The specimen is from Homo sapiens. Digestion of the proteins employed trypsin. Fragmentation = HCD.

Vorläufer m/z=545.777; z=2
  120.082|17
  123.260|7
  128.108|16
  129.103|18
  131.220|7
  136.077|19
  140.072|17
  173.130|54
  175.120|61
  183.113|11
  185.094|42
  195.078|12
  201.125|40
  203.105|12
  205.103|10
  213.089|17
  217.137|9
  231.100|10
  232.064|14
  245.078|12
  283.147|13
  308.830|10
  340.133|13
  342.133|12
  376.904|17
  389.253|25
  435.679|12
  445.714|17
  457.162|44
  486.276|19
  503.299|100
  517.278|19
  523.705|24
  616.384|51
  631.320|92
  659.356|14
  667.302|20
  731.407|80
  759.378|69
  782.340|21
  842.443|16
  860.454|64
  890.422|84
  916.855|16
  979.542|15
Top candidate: ETEDINTLR [near certain]
Molecular formula: C44H75N13O19
Monoisotopic mass: 1089.5302 Da
Explained intensity: 41%
Protein match: General transcription factor II-I repeat domain-containing protein 1 (GTF2IRD1, Q9UHL9)
Residues whose order the peaks leave open: E1-T2, T7-L8
Annotated peaks:
175.120,y1
389.253,y3
503.299,y4
616.384,y5
731.407,y6
860.454,y7
231.100,b2
486.276,y4-NH3
842.443,y7-H2O
213.089,b2-H2O
342.133,b3-H2O
457.162,b4-H2O
203.105,a2
245.078,internal ED